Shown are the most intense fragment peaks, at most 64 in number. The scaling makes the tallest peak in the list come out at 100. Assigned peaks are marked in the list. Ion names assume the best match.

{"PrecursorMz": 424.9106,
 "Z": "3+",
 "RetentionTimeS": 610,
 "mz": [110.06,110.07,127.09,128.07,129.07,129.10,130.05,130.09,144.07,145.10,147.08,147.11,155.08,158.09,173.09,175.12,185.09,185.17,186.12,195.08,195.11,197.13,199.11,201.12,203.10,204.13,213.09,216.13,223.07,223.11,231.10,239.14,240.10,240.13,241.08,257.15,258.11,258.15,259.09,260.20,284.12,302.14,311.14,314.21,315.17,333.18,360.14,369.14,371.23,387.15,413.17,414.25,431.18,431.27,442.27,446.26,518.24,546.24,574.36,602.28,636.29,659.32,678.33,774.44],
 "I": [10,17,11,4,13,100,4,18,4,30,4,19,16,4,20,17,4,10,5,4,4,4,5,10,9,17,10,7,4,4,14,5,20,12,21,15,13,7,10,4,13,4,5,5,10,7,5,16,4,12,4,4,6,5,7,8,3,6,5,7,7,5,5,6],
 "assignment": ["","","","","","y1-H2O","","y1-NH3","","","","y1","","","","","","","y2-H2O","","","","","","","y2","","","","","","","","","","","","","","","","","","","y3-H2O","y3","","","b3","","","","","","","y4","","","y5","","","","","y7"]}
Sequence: LKEQAEKIEGK, good, 90%
Modified residues: none; Theoretical neutral mass: 1271.7085 Da; Matched intensity: 30%; Bond coverage: 7 of 10; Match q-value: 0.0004; Protein's organism: Mus musculus; Precursor neutral mass: 1271.710 Da

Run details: Material from Mus musculus was analysed. Sample details: strain: C57BL/6J; material: isolated lung alveolar type 2 cells; genotype: wild type (WT/CreERT). The protease here was trypsin. Instrument: Q Exactive HF (fragmentation by HCD).